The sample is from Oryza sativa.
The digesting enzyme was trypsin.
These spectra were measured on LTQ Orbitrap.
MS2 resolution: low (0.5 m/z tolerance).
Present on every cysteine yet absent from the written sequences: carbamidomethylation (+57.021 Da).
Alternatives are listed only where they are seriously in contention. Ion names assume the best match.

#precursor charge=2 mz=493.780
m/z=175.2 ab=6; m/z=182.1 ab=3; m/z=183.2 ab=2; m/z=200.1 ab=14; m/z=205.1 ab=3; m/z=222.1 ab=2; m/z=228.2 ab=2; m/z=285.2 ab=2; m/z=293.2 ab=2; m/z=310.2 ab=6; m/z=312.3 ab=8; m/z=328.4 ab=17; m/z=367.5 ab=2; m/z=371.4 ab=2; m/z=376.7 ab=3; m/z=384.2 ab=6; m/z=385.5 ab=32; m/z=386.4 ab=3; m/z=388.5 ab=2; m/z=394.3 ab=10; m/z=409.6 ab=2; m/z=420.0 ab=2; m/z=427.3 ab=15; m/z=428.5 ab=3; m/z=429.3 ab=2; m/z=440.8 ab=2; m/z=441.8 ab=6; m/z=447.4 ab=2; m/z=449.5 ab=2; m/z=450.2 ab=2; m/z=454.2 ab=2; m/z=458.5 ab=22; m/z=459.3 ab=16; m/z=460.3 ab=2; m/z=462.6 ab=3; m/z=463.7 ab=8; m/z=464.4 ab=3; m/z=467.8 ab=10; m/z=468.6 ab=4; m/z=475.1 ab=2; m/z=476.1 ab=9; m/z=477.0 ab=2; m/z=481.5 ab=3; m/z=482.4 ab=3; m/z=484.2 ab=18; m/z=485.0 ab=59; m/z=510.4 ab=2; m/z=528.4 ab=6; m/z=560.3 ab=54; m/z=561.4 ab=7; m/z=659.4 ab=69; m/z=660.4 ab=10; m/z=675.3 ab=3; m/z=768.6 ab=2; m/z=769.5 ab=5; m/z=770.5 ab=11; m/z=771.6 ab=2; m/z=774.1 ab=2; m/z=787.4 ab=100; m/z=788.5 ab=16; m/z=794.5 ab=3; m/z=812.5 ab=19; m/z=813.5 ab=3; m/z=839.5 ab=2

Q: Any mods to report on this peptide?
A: Modifications to report: none.

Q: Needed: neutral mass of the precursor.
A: 985.545 Da, calculated as (m/z − 1.00728) × 2.

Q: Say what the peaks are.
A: y_1 175.2; y_2 312.3; y_3 459.3; y_4 560.3; y_5 659.4; y_6 787.4; y_6++ 394.3; y_7++ 458.5; b_2 200.1; b_3 328.4; b_4 427.3; b_5 528.4; b_6 675.3; b_7 812.5; y_6-H2O 769.5; y_6-NH3 770.5; b_2-H2O 182.1; b_3-H2O 310.2; b_5-H2O 510.4; b_7-H2O 794.5; precursor-H2O++ 485.0; b_4 isotope 428.5; y_3 isotope 460.3; y_4 isotope 561.4; y_5 isotope 660.4; y_6-NH3 isotope 771.6; y_6 isotope 788.5; b_7 isotope 813.5

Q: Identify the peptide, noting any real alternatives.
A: AKQVTFHR
Estimated confidence: 99%
Competing matches: none in contention

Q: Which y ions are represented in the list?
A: y1, y2, y3, y4, y5, y6 and y7.

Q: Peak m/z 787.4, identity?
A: Peak at m/z 787.4, assigned y_6: the last 6 residues (QVTFHR), charge 1+.